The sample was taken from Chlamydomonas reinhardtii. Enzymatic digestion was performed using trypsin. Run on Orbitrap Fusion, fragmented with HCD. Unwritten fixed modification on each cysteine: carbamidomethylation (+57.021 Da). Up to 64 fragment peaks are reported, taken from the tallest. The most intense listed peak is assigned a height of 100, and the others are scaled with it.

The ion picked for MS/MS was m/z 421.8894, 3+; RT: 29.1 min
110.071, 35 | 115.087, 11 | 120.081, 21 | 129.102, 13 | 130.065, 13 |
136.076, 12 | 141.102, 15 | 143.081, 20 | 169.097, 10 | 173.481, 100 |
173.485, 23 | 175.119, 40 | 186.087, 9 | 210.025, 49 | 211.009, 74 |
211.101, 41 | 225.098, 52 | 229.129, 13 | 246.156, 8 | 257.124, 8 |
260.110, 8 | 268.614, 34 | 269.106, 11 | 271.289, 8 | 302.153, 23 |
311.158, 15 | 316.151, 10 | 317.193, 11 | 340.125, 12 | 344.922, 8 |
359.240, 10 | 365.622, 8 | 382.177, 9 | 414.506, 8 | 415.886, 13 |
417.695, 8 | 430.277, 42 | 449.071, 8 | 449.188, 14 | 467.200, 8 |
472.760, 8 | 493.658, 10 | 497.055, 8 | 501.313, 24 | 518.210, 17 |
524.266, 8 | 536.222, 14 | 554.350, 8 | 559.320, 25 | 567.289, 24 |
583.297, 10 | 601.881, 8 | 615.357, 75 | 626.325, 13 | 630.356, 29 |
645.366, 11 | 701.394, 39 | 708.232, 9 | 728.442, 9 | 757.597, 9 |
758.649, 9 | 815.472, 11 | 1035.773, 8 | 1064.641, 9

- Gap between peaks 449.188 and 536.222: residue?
  A gap of 87.034 fits serine (S), residue mass 87.032.

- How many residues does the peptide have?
  The peptide is 12 residues long.

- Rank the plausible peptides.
    HSSHSINAALAR: 0.99

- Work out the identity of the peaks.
  615.357: y(6)
225.098: b(2)
430.277: y(4)
175.119: y(1)
110.071: imm H
268.614: b(5)^2
501.313: y(5)
518.210: b(5)-H2O
449.188: b(4)
536.222: b(5)
415.886: p-H2O^3
229.129: y(2)-NH3
815.472: y(8)
359.240: y(3)
316.151: b(6)-H2O^2
382.177: b(7)^2
728.442: y(7)
246.156: y(2)
417.695: b(8)^2
257.124: NAA internal

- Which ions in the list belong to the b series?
  b2, b4, b5, b7 and b8.

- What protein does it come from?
  3'(2'),5'-bisphosphate nucleotidase (CHLRE_01g030250v5, A8HQG9), residues 235 to 246.

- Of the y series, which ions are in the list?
  y1, y2, y3, y4, y5, y6, y7 and y8.